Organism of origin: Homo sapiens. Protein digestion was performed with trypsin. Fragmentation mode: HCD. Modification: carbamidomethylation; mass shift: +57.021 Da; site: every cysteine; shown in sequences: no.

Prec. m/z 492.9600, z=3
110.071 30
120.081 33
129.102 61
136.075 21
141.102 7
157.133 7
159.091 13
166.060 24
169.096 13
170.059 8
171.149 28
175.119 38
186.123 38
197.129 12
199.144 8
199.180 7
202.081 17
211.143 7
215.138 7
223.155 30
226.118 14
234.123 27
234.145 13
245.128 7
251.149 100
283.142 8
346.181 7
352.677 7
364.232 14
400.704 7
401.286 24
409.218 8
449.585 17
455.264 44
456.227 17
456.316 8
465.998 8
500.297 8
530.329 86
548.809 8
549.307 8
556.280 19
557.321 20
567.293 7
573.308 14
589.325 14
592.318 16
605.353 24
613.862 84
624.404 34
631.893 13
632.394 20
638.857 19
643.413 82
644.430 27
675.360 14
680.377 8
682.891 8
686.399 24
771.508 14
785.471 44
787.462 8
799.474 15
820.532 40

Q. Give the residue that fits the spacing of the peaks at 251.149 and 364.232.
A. The peaks are 113.083 apart, matching leucine or isoleucine (L/I) with residue mass 113.084.

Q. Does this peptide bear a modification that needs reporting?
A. No modifications to list.

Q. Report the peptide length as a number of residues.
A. It has 12 residues.

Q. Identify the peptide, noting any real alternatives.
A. LHLNNNKLELLR - 0.90; LHLNNNKLEILR - 0.10
I/L variants: identical fragment masses.

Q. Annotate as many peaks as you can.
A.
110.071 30 H immonium
120.081 33 ?
129.102 61 ?
136.075 21 ?
141.102 7 ?
157.133 7 ?
159.091 13 ?
166.060 24 ?
169.096 13 ?
170.059 8 ?
171.149 28 ?
175.119 38 y_1
186.123 38 ?
197.129 12 ?
199.144 8 ?
199.180 7 ?
202.081 17 ?
211.143 7 ?
215.138 7 ?
223.155 30 a_2
226.118 14 ?
234.123 27 ?
234.145 13 ?
245.128 7 ?
251.149 100 b_2
283.142 8 ?
346.181 7 ?
352.677 7 ?
364.232 14 b_3
400.704 7 ?
401.286 24 y_3
409.218 8 b_7-NH3^2
449.585 17 ?
455.264 44 y_11^3
456.227 17 ?
456.316 8 ?
465.998 8 ?
500.297 8 y_8^2
530.329 86 y_4
548.809 8 y_9-NH3^2
549.307 8 y_9-NH3^2 M+1
556.280 19 ?
557.321 20 y_9^2
567.293 7 ?
573.308 14 ?
589.325 14 ?
592.318 16 b_5
605.353 24 y_10-NH3^2
613.862 84 y_10^2
624.404 34 ?
631.893 13 ?
632.394 20 ?
638.857 19 ?
643.413 82 y_5
644.430 27 ?
675.360 14 ?
680.377 8 ?
682.891 8 ?
686.399 24 ?
771.508 14 y_6
785.471 44 ?
787.462 8 ?
799.474 15 ?
820.532 40 ?